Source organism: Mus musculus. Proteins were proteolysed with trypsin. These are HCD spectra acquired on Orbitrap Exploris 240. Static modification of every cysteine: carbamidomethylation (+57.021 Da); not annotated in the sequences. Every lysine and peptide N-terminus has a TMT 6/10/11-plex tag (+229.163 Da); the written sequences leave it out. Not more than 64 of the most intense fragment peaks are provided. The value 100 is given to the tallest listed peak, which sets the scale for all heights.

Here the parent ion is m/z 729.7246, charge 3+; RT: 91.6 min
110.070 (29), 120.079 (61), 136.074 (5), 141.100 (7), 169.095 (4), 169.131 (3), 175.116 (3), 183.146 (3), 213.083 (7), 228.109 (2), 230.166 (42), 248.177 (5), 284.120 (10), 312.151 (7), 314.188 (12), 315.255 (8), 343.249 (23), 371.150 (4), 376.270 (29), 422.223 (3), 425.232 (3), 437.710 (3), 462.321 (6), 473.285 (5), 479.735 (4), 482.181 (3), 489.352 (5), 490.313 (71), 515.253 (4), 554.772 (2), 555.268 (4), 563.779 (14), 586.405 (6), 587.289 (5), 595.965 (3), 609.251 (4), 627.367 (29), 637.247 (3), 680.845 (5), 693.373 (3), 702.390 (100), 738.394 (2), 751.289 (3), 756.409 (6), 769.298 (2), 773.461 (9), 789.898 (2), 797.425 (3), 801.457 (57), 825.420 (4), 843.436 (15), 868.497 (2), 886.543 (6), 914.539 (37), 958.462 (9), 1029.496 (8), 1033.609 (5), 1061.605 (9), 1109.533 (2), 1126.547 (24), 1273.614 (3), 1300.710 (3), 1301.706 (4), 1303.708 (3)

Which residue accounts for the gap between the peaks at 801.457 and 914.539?
The difference is 113.082, which corresponds to leucine or isoleucine (L/I), residue mass 113.084.

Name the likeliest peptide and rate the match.
LFPDVLFPADSEHNK, 99%

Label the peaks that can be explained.
376.270 (y1+); 490.313 (y2+); 627.367 (y3+); 314.188 (y3++); 756.409 (y4+); 843.436 (y5+); 422.223 (y5++); 958.462 (y6+); 479.735 (y6++); 1029.496 (y7+); 515.253 (y7++); 1126.547 (y8+); 563.779 (y8++); 1273.614 (y9+); 343.249 (b1+); 702.390 (b4+); 801.457 (b5+); 914.539 (b6+); 1061.605 (b7+); 473.285 (y2-NH3+); 738.394 (y4-H2O+); 825.420 (y5-H2O+); 1109.533 (y8-NH3+); 554.772 (y8-H2O++); 555.268 (y8-NH3++); 315.255 (a1+); 462.321 (a2+); 773.461 (a5+); 886.543 (a6+); 1033.609 (a7+); 141.100 (internal PA-CO); 169.095 (internal PA); 213.083 (internal PD); 284.120 (internal PAD); 312.151 (internal PDV); 371.150 (internal PADS); 425.232 (internal PDVL); 637.247 (internal PADSEH); 110.070 (H immonium); 120.079 (F immonium); 230.166 (intact tag)

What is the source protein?
Mitogen-activated protein kinase 8 (Mapk8, Q91Y86), residues 274 to 288.

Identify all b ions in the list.
b1, b4, b5, b6 and b7.